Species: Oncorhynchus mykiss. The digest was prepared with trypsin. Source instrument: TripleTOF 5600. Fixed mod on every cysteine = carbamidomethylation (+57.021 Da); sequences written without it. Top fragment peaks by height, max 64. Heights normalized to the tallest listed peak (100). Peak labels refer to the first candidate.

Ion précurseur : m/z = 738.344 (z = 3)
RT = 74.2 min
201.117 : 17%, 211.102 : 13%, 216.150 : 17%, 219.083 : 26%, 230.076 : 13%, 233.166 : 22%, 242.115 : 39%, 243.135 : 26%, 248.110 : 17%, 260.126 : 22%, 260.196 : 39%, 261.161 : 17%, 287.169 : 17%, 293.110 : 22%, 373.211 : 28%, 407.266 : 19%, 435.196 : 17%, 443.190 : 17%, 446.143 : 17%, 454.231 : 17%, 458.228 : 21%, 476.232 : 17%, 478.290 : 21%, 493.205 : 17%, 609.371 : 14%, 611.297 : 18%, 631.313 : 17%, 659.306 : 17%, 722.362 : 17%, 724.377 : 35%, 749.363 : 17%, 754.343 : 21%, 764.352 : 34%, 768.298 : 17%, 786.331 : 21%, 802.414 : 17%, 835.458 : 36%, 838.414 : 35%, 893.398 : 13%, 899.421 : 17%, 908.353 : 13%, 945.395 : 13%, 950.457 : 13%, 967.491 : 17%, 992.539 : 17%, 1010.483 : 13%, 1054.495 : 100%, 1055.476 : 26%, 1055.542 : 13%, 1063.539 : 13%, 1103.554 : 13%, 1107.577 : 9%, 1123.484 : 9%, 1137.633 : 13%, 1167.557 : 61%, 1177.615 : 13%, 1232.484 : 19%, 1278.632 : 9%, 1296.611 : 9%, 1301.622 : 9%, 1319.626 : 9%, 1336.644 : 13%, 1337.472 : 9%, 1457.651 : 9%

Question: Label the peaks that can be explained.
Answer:
- y2 +IK, 260.196
- y3 +F, 407.266
- y6 +DMA, 724.377
- y7 +N, 838.414
- y9 +SE, 1054.495
- y10 +L, 1167.557
- y11 +E, 1296.611
- b3 +STA, 260.126
- b4 +I, 373.211
- b7 +SMY, 754.343
- b3-H2O, 242.115

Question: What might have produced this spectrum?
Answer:
1) STAISMYYELSENDMAFIK: almost certain

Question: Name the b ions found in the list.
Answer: b3, b4 and b7.

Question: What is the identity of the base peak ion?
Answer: The ion at m/z 1054.495 is y9, corresponding to the last 9 residues (SENDMAFIK), charge 1+.

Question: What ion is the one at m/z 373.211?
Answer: m/z 373.211 is assigned as b4, that is, the first 4 residues (STAI), charge 1+.